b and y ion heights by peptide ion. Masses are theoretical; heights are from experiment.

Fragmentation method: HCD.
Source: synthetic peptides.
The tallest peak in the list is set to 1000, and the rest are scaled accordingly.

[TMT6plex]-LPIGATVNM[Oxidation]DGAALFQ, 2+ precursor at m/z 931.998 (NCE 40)
343.25|1000 b1
147.08|690 y1
782.50|650 b6
681.45|550 b5
294.14|490 y2
553.39|410 b3
881.57|380 b7
610.41|290 b4
995.61|210 b8
440.31|130 b2
1385.73|10 b12

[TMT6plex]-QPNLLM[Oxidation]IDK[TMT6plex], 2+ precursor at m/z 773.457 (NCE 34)
358.23|1000 b1
376.28|570 y1
491.30|120 y2
682.41|100 b4
604.39|90 y3
1188.69|90 y8
795.49|80 b5
594.85|70 y8++
569.32|60 b3
751.42|50 y4
1170.64|30 b8
455.28|20 b2
864.51|20 y5
942.53|10 b6

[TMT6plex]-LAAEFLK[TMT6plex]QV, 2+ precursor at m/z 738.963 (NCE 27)
680.42|1000 b8++
616.39|980 b7++
343.25|690 b1
414.29|430 b2
614.37|380 b4
1134.67|320 y8
603.40|250 y3
485.33|230 b3
863.56|220 y5
716.49|210 y4
761.44|200 b5
1063.63|180 y7
874.52|170 b6
992.60|160 y6

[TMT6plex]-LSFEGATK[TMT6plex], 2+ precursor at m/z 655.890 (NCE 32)
968.53|1000 y7
343.25|556 b1
605.38|556 y4
706.40|444 b4
734.42|333 y5
881.49|333 y6
376.28|222 y1
430.29|222 b2
477.32|222 y2
577.35|222 b3
834.46|222 b6
935.50|222 b7
763.42|111 b5

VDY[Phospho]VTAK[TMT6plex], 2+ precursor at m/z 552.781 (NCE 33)
548.36|1000 y3
458.13|770 b3
447.31|430 y2
376.28|400 y1
647.43|280 y4
215.10|150 b2
890.46|120 y5
557.20|90 b4
503.25|50 y6++
1005.49|40 y6
658.25|30 b5